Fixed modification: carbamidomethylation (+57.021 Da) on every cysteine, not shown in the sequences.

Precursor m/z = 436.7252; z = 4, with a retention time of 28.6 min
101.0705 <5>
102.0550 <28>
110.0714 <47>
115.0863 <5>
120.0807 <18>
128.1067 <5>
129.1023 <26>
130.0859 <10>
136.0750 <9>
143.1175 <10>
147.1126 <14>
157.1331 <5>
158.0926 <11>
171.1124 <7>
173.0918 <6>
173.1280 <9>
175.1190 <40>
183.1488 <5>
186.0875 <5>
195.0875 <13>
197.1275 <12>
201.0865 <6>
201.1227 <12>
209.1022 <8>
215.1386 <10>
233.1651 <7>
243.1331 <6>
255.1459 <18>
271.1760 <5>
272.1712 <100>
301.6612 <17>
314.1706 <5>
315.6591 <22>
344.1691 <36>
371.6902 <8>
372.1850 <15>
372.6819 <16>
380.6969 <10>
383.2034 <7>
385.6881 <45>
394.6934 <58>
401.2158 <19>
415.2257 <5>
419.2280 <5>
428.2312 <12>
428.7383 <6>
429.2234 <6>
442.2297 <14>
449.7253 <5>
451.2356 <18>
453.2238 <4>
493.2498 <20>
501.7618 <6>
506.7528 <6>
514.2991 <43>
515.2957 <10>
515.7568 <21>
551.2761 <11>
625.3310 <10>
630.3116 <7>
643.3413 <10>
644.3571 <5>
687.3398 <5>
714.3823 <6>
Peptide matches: {"HGQLGHGTLEAELEPR": "99%"}
Mods: none; Chemical formula: C74H118N24O25; Matched intensity: 71%; Bonds covered: 12 of 15; Residues whose order the peaks leave open: H1-G2, Q3-G5
Annotated peaks: 101.07 = immonium Q; 102.06 = immonium E; 110.07 = immonium H; 143.12 = LG-CO internal; 158.09 = y1-NH3; 171.11 = LG internal; 173.09 = EA-CO internal; 175.12 = y1; 186.09 = GQ internal; 195.09 = b2; 197.13 = TL-H2O internal; 201.09 = EA internal; 215.14 = TL internal; 243.13 = LE internal; 255.15 = y2-NH3; 272.17 = y2; 314.17 = LEA internal; 315.66 = b6++; 344.17 = b7++; 383.20 = y3-H2O; 385.69 = b8-H2O++; 394.69 = b8++; 401.22 = y3; 442.23 = b9-H2O++; 451.24 = b9++; 493.25 = b5; 506.75 = b10-H2O++; 514.30 = y4; 515.76 = b10++; 551.28 = b11++; 625.33 = y5-H2O; 630.31 = b6; 643.34 = y5; 714.38 = y6

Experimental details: Sample conditions: run type: standard. Fragment ions were generated by HCD. Source: synthetic peptides.